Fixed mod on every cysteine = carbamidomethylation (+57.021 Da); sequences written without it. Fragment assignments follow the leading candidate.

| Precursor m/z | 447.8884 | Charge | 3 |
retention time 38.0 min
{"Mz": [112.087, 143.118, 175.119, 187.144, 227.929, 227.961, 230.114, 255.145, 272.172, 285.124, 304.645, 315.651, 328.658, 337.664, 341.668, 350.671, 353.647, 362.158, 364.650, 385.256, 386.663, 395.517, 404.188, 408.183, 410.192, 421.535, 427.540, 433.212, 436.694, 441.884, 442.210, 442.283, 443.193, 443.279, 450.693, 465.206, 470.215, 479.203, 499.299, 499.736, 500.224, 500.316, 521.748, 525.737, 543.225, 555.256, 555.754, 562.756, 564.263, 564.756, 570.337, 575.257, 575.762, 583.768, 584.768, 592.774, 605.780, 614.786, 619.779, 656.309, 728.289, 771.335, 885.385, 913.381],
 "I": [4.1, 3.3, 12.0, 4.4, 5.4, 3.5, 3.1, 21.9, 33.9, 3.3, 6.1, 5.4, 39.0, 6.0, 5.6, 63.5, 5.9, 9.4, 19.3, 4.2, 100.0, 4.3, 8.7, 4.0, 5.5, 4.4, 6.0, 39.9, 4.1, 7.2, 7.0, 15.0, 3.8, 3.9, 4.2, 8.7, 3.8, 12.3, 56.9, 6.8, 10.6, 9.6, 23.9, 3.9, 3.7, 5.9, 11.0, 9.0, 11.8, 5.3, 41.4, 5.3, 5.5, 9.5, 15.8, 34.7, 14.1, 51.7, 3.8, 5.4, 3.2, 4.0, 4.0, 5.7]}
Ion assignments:
y1: 175.119
y2: 272.172
y3: 385.256
y5: 499.299
y6: 570.337
y7^2: 362.158
y10^2: 564.263
y11^2: 614.786
y2-NH3: 255.145
y7-NH3^2: 353.647
y8-NH3^2: 410.192
y10-H2O^2: 555.256
y10-NH3^2: 555.754
y11-H2O^2: 605.780
a2: 187.144
p-H2O^3: 441.884
p-NH3^3: 442.210
immonium R-NH3: 112.087
Top candidate: ITQYLDAGGIPR + a calcium ion in place of two protons (+37.947 Da) (site open)
Confidence: fairly confident, 90%

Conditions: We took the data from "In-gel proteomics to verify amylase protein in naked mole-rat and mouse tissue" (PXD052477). The study covers Mus musculus and Heterocephalus glaber. Sample details: extract: in-gel tryptic digest. enzyme=trypsin. Spectra were acquired by HCD fragmentation; the instrument was Orbitrap Exploris 480.